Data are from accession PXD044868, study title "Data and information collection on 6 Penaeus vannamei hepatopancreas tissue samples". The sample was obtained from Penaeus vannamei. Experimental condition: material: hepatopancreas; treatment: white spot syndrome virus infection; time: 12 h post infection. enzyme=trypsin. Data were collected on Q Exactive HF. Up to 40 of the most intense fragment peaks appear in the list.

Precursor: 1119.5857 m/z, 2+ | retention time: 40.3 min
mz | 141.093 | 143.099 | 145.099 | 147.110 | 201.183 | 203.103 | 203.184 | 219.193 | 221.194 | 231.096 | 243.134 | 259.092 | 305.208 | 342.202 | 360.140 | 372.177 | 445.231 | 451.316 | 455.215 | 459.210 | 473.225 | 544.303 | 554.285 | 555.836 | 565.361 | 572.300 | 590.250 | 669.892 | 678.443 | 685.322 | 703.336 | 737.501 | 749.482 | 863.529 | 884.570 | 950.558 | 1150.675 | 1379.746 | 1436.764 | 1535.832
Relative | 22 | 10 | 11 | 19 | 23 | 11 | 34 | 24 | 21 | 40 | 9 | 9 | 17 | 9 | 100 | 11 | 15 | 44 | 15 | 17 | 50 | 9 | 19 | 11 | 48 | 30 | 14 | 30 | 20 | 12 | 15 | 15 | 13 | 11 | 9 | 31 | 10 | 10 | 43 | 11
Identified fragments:
y1 +K(itraq8) 451.32
y2 +N 565.36
y3 +I 678.44
y4 +A 749.48
y5 +N 863.53
y6 +S 950.56
y8 +TV 1150.68
y11 +GGD 1379.75
y12 +G 1436.76
y13 +V 1535.83
b2 +TE 231.10
b3 +E 360.14
b4 +I 473.23
b5 +V 572.30
b6 +M 703.34
b4-H2O 455.22
b5-H2O 554.29
b6-H2O 685.32
a2 203.10
a4 445.23
int(EI) 243.13
int(EE) 259.09
int(EIV) 342.20
int(EEI) 372.18
Possible identities:
- TEEIVMVGGGDTVSNAINK(itraq8) (0.99)
Theoretical neutral mass: 2237.1516 Da; Share of listed intensity explained: 67%; Order not fixed by the main ion series: T1-E2, G9-D11, T12-V13